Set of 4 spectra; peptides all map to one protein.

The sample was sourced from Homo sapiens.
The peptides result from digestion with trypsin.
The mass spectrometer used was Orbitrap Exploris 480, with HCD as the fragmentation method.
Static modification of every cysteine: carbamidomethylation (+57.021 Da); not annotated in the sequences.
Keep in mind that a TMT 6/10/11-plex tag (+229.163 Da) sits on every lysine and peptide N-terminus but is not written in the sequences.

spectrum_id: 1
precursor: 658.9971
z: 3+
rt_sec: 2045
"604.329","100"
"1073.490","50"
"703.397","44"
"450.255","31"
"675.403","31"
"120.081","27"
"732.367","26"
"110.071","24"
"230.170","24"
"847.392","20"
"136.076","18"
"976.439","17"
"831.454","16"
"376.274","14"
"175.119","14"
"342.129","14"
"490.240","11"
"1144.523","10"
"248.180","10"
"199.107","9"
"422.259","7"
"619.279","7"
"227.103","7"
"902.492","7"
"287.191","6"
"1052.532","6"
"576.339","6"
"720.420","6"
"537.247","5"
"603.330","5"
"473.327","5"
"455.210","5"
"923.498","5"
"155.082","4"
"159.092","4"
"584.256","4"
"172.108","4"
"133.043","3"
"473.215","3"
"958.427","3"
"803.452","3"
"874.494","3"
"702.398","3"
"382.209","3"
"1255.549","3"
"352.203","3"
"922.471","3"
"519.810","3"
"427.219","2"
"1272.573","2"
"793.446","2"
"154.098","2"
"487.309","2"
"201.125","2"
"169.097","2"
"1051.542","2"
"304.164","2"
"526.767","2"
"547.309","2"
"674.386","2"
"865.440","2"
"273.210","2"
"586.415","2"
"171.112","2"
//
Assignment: GYPGVQAPEDLEWER (high)
Fragment ions: {"Y immonium": 136.076, "int(PG)": 155.082, "W immonium": 159.092, "int(AP)": 169.097, "y1": 175.119, "int(PE-28)": 199.107, "int(PE)": 227.103, "cleaved tag": 230.170, "b1": 287.191, "y2": 304.164, "int(PED)": 342.129, "int(PGVQ)": 382.209, "a2": 422.259, "b2": 450.255, "int(PEDL)": 455.210, "y3-17": 473.215, "y3": 490.240, "y8^2": 537.247, "b3": 547.309, "int(PEDLE)": 584.256, "b4": 604.329, "y4": 619.279, "a5": 675.403, "b5": 703.397, "y5": 732.367, "b6": 831.454, "y6": 847.392, "a7": 874.494, "b7": 902.492, "y7-18": 958.427, "y7": 976.439, "y8": 1073.490, "y9": 1144.523, "y10-17": 1255.549, "y10": 1272.573}

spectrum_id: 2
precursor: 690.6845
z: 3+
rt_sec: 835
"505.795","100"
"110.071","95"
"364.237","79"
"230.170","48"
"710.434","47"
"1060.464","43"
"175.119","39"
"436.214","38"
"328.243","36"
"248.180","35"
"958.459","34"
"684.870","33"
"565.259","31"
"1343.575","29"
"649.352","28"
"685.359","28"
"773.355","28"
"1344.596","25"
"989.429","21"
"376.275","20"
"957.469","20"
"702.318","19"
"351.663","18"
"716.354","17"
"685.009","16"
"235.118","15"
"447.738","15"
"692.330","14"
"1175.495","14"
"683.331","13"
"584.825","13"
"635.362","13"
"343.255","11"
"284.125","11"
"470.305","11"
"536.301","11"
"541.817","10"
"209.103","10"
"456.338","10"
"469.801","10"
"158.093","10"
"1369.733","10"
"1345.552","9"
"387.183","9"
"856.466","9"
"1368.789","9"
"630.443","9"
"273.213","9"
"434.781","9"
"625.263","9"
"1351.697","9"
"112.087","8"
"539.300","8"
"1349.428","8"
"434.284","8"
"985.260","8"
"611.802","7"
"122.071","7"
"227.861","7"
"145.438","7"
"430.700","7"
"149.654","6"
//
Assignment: LLRDPADASEAHESSSR (high)
Fragment ions: {"H immonium": 110.071, "R-17 immonium": 112.087, "y1-17": 158.093, "y1": 175.119, "int(AH)": 209.103, "cleaved tag": 230.170, "int(DPA)": 284.125, "b1": 343.255, "y6^2": 351.663, "b4^2": 364.237, "y7^2": 387.183, "y4": 436.214, "b2": 456.338, "b7^2": 505.795, "y5": 565.259, "b9^2": 584.825, "b10^2": 649.352, "b11^2": 684.870, "p-17^3": 685.009, "y6": 702.318, "b4-17": 710.434, "y7": 773.355, "y9": 989.429, "y10": 1060.464, "y11": 1175.495, "y13": 1343.575, "b11-17": 1351.697}

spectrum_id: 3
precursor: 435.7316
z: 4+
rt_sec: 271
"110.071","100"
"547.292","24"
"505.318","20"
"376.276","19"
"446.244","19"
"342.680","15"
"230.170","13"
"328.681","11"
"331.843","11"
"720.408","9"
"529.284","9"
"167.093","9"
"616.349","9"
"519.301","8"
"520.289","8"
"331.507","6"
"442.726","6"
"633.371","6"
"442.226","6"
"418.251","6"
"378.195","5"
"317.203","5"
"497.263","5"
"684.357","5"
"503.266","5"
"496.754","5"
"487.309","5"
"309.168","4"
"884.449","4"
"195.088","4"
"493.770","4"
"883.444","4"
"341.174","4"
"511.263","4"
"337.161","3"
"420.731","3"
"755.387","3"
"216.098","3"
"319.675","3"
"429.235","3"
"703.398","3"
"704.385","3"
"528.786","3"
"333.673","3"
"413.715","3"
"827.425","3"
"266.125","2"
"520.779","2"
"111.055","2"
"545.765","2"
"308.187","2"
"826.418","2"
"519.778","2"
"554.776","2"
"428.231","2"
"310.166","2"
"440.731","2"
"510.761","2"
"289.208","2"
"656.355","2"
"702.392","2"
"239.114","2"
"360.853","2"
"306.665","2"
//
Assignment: SETHAAGHSQEK (high)
Fragment ions: {"H immonium": 110.071, "int(GH-28)": 167.093, "int(GH)": 195.088, "int(SQ)": 216.098, "cleaved tag": 230.170, "int(TH)": 239.114, "int(AGH)": 266.125, "a1": 289.208, "y3-18^2": 308.187, "b1": 317.203, "b4-18^2": 333.673, "int(HAAG)": 337.161, "b4^2": 342.680, "y1": 376.276, "b5^2": 378.195, "b6^2": 413.715, "a2": 418.251, "b2-18": 428.231, "y5^2": 429.235, "b7^2": 442.226, "b7^2 13C": 442.726, "b2": 446.244, "y2-18": 487.309, "y2": 505.318, "b8^2": 510.761, "a3": 519.301, "y8-18^2": 519.778, "y8^2": 528.786, "b3-18": 529.284, "b3": 547.292, "y3-17": 616.349, "y3": 633.371, "a4": 656.355, "b4": 684.357, "y4-18": 702.392, "y4": 720.408, "b5": 755.387, "b6": 826.418, "b7": 883.444, "b7 13C": 884.449}

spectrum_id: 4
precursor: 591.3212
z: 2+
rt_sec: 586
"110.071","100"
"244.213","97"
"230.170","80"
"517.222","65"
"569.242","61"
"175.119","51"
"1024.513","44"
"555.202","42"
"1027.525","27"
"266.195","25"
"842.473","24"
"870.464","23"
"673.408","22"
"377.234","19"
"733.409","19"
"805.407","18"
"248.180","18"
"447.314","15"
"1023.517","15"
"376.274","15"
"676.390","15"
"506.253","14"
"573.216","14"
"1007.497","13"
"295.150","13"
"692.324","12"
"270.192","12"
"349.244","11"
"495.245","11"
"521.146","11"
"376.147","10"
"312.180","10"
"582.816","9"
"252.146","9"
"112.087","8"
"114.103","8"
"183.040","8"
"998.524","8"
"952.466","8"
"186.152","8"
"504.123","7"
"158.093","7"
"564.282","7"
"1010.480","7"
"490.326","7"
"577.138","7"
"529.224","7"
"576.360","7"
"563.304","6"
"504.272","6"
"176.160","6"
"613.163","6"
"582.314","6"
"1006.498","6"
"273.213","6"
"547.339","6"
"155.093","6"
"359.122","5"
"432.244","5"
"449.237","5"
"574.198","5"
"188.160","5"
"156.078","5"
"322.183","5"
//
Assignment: FLGEGHHR (high)
Fragment ions: {"H immonium": 110.071, "R-17 immonium": 112.087, "y1-17": 158.093, "y1": 175.119, "cleaved tag": 230.170, "y2-17": 295.150, "y2": 312.180, "a1": 349.244, "b1": 377.234, "y3": 449.237, "b2": 490.326, "b7^2": 504.272, "y4": 506.253, "b3": 547.339, "p-18^2": 582.314, "p-17^2": 582.816, "b4": 676.390, "y6": 692.324, "b5": 733.409, "y7": 805.407, "a6": 842.473, "b6": 870.464}

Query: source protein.
Secretogranin-1 (CHGB, P05060).

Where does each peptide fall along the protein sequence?
LLRDPADASEAHESSSR (85-101), SETHAAGHSQEK (217-228), GYPGVQAPEDLEWER (347-361), FLGEGHHR (440-447).

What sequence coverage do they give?
They cover 8% of the protein, 52 of its 677 residues.